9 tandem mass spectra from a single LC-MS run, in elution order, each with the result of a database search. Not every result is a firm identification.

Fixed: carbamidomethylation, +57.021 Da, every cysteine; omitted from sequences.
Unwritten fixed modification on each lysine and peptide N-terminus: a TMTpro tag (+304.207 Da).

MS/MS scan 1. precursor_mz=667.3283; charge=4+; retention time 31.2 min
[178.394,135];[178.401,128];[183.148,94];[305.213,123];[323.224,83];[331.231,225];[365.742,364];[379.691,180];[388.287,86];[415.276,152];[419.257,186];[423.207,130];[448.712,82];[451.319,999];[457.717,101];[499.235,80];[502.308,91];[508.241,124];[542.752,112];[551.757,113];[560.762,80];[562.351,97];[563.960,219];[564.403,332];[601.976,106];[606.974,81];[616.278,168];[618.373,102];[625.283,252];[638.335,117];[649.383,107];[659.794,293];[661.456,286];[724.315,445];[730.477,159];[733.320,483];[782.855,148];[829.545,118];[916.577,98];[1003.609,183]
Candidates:
1. NHSDSSTSESEVSSVS(+79.97)PLK as its M+1 isotope - confident, 99%
Calculated mass: 2664.2777 Da; Backbone bonds with an ion: 10 of 18; Protein's organism: Homo sapiens; Measured neutral mass: 2665.284 Da (M+1 peak); Order taken from the database: H2-D4, S6-S8, S10-E11, S13-S16
Peak annotations:
305.213	cleaved tag
331.231	y3^2+
365.742	y4-H3PO4^2+
379.691	b4^2+
415.276	y5-H3PO4^2+
419.257	b1
423.207	b5^2+
451.319	y1
457.717	b6-H2O^2+
502.308	y7-H3PO4^2+
508.241	b7-H2O^2+
551.757	b8-H2O^2+
560.762	b8^2+
564.403	y2
616.278	b9-H2O^2+
625.283	b9^2+
659.794	b10-H2O^2+
661.456	y3
724.315	b11-H2O^2+
730.477	y4-H3PO4
733.320	b11^2+
782.855	b12^2+
829.545	y5-H3PO4
916.577	y6-H3PO4
1003.609	y7-H3PO4

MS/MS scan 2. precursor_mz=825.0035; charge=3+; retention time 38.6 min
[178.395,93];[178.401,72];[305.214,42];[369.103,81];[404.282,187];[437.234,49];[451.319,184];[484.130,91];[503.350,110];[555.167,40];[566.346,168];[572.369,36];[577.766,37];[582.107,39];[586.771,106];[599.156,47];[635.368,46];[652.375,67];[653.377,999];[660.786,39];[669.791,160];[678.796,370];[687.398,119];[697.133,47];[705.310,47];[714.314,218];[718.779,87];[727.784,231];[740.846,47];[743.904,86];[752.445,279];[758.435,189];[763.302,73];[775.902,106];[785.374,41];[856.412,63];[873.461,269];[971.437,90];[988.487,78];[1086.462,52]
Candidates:
1. VVS(+79.97)DADDS(+79.97)DS(+79.97)DAVSDK - confident, 98%
Calculated mass: 2471.9881 Da; Error: +0.2 ppm; Backbone bonds with an ion: 10 of 15; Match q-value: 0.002; Protein's organism: Homo sapiens; Measured neutral mass: 2471.989 Da; Order taken from the database: S3-D4, S8-A12
Peak annotations:
305.214	cleaved tag
404.282	b1
451.319	y1
503.350	b2
566.346	y2
572.369	b3-H3PO4
635.368	y3-H2O
653.377	y3
687.398	b4-H3PO4
752.445	y4
758.435	b5-H3PO4
785.374	b4
856.412	b5
873.461	b6-H3PO4
971.437	b6
988.487	b7-H3PO4
1086.462	b7

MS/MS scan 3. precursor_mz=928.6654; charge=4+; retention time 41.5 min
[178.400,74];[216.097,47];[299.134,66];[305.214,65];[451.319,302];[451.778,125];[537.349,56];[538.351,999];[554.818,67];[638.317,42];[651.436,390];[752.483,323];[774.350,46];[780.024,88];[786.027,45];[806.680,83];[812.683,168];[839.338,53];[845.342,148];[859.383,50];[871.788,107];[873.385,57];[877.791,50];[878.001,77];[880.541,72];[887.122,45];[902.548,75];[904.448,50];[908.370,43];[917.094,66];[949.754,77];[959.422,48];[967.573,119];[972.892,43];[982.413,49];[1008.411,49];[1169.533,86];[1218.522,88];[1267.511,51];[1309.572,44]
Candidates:
1. RGLRDS(+79.97)HS(+79.97)S(+79.97)EEDEASSQTDLSQTISK - fairly confident, 90%
Calculated mass: 3710.6360 Da; Error: -1.0 ppm; Backbone bonds with an ion: 8 of 25; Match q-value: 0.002; Protein's organism: Homo sapiens; Measured neutral mass: 3710.632 Da; Order taken from the database: R1-D5, S6-D19
Peak annotations:
216.097	int SQ
305.214	cleaved tag
451.319	y1
451.778	b5^2+
538.351	y2
554.818	b7-H3PO4^2+
638.317	b8-H3PO4^2+
651.436	y3
752.483	y4
878.001	b19^3+
880.541	y5
902.548	b5
908.370	b12-H3PO4^2+
967.573	y6
972.892	b13-H3PO4^2+
1008.411	b14-H3PO4^2+
1267.511	b19-H3PO4^2+

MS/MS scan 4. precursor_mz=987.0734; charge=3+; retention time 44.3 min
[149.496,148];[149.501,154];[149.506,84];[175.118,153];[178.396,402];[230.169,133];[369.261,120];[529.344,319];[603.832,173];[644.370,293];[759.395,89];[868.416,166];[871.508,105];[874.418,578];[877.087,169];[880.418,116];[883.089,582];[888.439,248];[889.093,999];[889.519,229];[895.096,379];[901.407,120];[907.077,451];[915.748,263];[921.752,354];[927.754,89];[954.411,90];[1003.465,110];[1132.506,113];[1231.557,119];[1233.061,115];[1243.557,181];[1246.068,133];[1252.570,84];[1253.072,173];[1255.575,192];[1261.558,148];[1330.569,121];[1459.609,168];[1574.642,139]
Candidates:
1. KTS(+79.97)S(+79.97)DDES(+79.97)EEDEDDLLQR - tentative, 60%
2. KT(+79.97)S(+79.97)SDDES(+79.97)EEDEDDLLQR - doubtful, 20%
3. KT(+79.97)SS(+79.97)DDES(+79.97)EEDEDDLLQR - doubtful, 20%
The fragments leave the site open.
Protein's organism: Homo sapiens; Measured neutral mass: 2958.198 Da
Peak annotations, taking the likeliest candidate:
175.118	y1
369.261	b1^2+
529.344	y4
644.370	y5
759.395	y6
888.439	y7
954.411	p-H3PO4^3+
1003.465	y8
1132.506	y9
1261.558	y10
1330.569	y11-H3PO4
1459.609	y12-H3PO4
1574.642	y13-H3PO4

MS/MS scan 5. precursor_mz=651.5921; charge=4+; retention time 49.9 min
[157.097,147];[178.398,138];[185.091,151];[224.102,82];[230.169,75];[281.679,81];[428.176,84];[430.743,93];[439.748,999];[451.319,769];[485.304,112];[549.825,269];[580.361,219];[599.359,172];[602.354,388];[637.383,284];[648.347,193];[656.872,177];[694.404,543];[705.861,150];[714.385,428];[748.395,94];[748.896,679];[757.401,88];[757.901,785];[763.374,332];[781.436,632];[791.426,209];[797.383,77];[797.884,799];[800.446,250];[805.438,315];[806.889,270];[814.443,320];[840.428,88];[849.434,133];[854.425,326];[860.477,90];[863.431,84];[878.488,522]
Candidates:
1. KYS(+79.97)EVDDSLPSGGEK - confident, 99%
Calculated mass: 2602.3349 Da; Error: +1.7 ppm; Backbone bonds with an ion: 10 of 14; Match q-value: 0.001; Protein's organism: Homo sapiens; Measured neutral mass: 2602.339 Da; Order taken from the database: K1-V5
Peak annotations:
157.097	int PS-CO
185.091	int PS
281.679	y2-H2O^2+
428.176	int PSGGE
430.743	y6-H2O^2+
439.748	y6^2+
451.319	y1
485.304	b3-H3PO4^2+
549.825	b4-H3PO4^2+
580.361	y2
599.359	b5-H3PO4^2+
637.383	y3
648.347	b5^2+
656.872	b6-H3PO4^2+
694.404	y4
705.861	b6^2+
714.385	b7-H3PO4^2+
757.901	b8-H3PO4^2+
763.374	b7^2+
781.436	y5
797.884	b8-H2O^2+
806.889	b8^2+
814.443	b9-H3PO4^2+
854.425	b9-H2O^2+
860.477	y6-H2O
863.431	b9^2+
878.488	y6

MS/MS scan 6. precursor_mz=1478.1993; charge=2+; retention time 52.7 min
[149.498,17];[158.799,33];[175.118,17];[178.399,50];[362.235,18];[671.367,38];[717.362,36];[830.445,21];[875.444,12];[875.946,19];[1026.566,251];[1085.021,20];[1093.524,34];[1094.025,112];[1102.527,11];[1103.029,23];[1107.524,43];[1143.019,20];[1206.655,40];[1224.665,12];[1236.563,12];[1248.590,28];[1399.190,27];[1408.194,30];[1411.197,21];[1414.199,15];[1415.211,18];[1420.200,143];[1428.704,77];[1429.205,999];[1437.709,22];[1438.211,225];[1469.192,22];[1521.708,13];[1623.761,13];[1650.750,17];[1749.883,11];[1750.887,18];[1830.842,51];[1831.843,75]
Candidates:
1. GPPDFSSDEEREPT(+79.97)PVLGSGAAAAGR as its M+1 isotope - fairly confident, 90%
Calculated mass: 2953.3779 Da; Backbone bonds with an ion: 10 of 25; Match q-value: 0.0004; Protein's organism: Homo sapiens; Measured neutral mass: 2954.384 Da (M+1 peak); Order taken from the database: P2-D4, F5-D8, E10-R11, P13-T14, P15-V16, G18-G25
Peak annotations:
175.118	y1
362.235	b1
671.367	b4
717.362	y9
830.445	y10
875.444	y18-H3PO4^2+
875.946	y18-H3PO4^2+ isotope
1026.566	y12
1093.524	y22-H3PO4^2+
1094.025	y22-H3PO4^2+ isotope
1107.524	b8
1206.655	y14-H3PO4
1236.563	b9
1428.704	p-H3PO4^2+
1429.205	p-H3PO4^2+ isotope
1521.708	b11
1650.750	b12
1749.883	y18-H3PO4
1750.887	y18-H3PO4 isotope
1830.842	b14-H3PO4
1831.843	b14-H3PO4 isotope

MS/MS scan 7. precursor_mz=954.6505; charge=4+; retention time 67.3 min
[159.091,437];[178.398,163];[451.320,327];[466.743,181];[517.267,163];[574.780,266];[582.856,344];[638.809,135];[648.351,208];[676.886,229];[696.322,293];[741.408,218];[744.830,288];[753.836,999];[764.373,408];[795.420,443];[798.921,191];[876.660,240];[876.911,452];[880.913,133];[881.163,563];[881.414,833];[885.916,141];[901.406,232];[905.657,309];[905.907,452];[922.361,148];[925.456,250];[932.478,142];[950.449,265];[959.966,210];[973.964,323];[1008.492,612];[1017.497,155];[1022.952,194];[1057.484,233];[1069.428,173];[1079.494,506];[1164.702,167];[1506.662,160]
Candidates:
1. DEVFHTDQDDPS(+79.97)S(+79.97)S(+79.97)DDEGMPYTRPVK - fairly confident, 95%
Calculated mass: 3814.5645 Da; Error: +2.2 ppm; Backbone bonds with an ion: 13 of 25; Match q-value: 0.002; Protein's organism: Homo sapiens; Measured neutral mass: 3814.573 Da; Order taken from the database: D1-V3, P11-D15, G18-M19, P20-V25
Peak annotations:
451.320	y1
466.743	b5^2+
517.267	b6^2+
574.780	b7^2+
582.856	y7^2+
638.809	b8^2+
648.351	b3
676.886	y9^2+
696.322	b9^2+
741.408	y10^2+
744.830	b10-H2O^2+
753.836	b10^2+
795.420	b4
798.921	y11^2+
932.478	b5
1164.702	y7
1506.662	b10

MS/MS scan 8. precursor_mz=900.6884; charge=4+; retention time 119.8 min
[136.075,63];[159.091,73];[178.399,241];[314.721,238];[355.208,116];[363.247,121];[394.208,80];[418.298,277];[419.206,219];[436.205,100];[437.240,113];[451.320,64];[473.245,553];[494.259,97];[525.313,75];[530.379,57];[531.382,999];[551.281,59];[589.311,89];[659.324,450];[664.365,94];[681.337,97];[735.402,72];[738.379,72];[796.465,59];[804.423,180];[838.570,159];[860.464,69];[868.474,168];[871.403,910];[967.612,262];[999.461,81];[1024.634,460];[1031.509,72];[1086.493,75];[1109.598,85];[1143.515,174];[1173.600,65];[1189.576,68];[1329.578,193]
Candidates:
1. DMLAS(+79.97)PSTSGQLSQFGASLYGQQSALGLPM(+15.99)R as its M+1 isotope - leaning, 65%
2. DMLASPSTSGQLSQFGASLY(+79.97)GQQSALGLPM(+15.99)R as its M+1 isotope - doubtful, 15%
3. anything else - doubtful, 20%
The fragments leave the site open.
Measured neutral mass: 3598.724 Da (M+1 peak)
Peak annotations, taking the likeliest candidate:
136.075	immonium Y
355.208	y3-CH4SO
419.206	y3
525.313	y5-CH4SO
551.281	b2
589.311	y5
664.365	b3
735.402	b4
796.465	y8-CH4SO
860.464	y8
999.461	b6
1086.493	b7
1109.598	y11-CH4SO
1173.600	y11

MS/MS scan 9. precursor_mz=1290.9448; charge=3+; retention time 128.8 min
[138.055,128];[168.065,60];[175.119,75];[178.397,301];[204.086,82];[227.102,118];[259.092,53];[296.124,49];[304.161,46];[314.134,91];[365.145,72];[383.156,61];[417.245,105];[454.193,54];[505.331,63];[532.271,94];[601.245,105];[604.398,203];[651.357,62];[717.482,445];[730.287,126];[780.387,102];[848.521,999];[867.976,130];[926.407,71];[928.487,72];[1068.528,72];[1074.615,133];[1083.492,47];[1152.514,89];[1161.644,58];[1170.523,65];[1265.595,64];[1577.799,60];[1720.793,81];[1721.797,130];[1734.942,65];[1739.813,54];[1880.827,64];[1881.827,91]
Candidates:
1. SLVLMPESSAEEITVCPETQLS(+79.97)SSETFDLER as its M+2 isotope - leaning, 70%
2. SLVLMPESSAEEITVCPET(+79.97)QLSSSETFDLER as its M+2 isotope - doubtful, 15%
3. anything else - doubtful, 15%
The fragments leave the site open.
Protein's organism: Homo sapiens; Measured neutral mass: 3869.813 Da (M+2 peak)
Peak annotations, taking the likeliest candidate:
175.119	y1
227.102	int PE
259.092	int EE
296.124	int PES-H2O
304.161	y2
314.134	int PES
417.245	y3
505.331	b2
532.271	y4
601.245	int PESSAE
604.398	b3
717.482	b4
780.387	y6
848.521	b5
1074.615	b7
1083.492	y9
1152.514	y10-H3PO4
1161.644	b8
1265.595	y11-H3PO4
1577.799	b12
1720.793	y15-H3PO4
1721.797	y15-H3PO4 isotope
1880.827	y16-H3PO4
1881.827	y16-H3PO4 isotope

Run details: The sample was sourced from Homo sapiens. Conditions of this sample: extract: phosphopeptide enrichment (Fe-NTA). The protease here was trypsin. MS instrument: Orbitrap Fusion Lumos | fragmentation: HCD.